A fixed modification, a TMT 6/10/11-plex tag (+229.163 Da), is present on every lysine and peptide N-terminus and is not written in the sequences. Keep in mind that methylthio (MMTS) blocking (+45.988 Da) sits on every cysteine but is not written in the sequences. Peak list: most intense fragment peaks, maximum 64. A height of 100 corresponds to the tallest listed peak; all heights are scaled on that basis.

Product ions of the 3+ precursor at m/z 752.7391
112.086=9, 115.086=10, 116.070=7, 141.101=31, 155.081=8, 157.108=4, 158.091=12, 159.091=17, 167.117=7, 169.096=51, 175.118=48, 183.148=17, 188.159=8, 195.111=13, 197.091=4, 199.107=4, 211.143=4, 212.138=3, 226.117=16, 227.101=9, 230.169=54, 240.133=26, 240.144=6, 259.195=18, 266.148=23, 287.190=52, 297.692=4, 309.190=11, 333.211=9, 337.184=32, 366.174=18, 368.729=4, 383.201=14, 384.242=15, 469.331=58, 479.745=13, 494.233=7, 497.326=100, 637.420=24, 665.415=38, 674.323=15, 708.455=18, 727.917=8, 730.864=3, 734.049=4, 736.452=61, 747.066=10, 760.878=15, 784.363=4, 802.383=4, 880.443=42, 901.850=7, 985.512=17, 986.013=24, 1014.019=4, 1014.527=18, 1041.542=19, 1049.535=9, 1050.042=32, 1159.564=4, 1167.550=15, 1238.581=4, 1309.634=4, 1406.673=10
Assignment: GPLPAAPPAAPERQPSWER
ID confidence: very strong
Mods: only the fixed ones
Molecular formula: C99[13C]4H159N28[15N]O28
Monoisotopic mass: 2255.2014 Da
Explained intensity: 84%
Bond coverage: 9 of 18
Residues the ladder does not order: P4-A5, P7-E12, P15-E18
Fragment ions: [(112.09, "immonium R-NH3"), (141.10, "internal PA-CO"), (157.11, "y1-H2O"), (158.09, "y1-NH3"), (159.09, "immonium W"), (167.12, "internal PP-CO"), (169.10, "internal PA"), (175.12, "y1"), (183.15, "internal PL-CO"), (195.11, "internal PP"), (199.11, "internal PE-CO"), (211.14, "internal PL"), (226.12, "internal QP"), (227.10, "internal PE"), (230.17, "whole tag"), (240.13, "internal PAA"), (259.20, "a1"), (266.15, "internal APP"), (287.19, "b1"), (337.18, "internal PAAP"), (383.20, "internal PER"), (384.24, "b2"), (469.33, "a3"), (479.75, "y7(2+)"), (497.33, "b3"), (637.42, "a5"), (665.42, "b5"), (674.32, "y5"), (708.46, "a6"), (727.92, "b13(2+)"), (736.45, "b6"), (747.07, "p-NH3(3+)"), (760.88, "y13(2+)"), (784.36, "y6-H2O"), (802.38, "y6"), (880.44, "y16(2+)"), (985.51, "y18(2+)"), (986.01, "y18(2+) 13C"), (1041.54, "b18(2+)"), (1167.55, "y9-NH3"), (1238.58, "y10-NH3"), (1309.63, "y11-NH3"), (1406.67, "y12-NH3")]

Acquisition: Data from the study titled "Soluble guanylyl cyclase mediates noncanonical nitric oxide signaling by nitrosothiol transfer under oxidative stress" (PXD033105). The study covers Mus musculus and Rattus norvegicus. Proteolytic enzyme: trypsin. Instrument = Q Exactive HF.